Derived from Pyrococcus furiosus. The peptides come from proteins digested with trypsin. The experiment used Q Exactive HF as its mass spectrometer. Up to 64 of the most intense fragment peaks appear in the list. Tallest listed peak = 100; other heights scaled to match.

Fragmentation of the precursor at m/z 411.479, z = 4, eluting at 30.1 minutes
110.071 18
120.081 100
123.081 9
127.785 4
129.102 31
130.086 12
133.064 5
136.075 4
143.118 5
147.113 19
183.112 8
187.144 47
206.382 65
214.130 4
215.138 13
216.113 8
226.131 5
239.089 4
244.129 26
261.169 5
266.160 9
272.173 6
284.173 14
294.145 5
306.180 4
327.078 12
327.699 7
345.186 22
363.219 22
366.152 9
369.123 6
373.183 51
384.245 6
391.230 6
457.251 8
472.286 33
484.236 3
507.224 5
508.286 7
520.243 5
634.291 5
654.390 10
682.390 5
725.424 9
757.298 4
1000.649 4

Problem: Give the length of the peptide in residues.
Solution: 13 residues long.

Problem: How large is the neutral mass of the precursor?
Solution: Neutral mass: 1641.887 Da; formula: (m/z − 1.00728) × 4.

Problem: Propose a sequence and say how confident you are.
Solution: RSEFNEIIKEIHK
Chance of being right: 0.99

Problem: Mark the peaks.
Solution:
imm H 110.071
imm F 120.081
y1-H2O+ 129.102
y1-NH3+ 130.086
y1+ 147.113
b2-H2O+ 226.131
y2-H2O+ 266.160
y2+ 284.173
y5++ 327.699
a3+ 345.186
b3+ 373.183
y6++ 384.245
y4-H2O+ 508.286
b4+ 520.243
b5+ 634.291
y5+ 654.390

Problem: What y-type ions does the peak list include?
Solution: y1, y2, y5 and y6.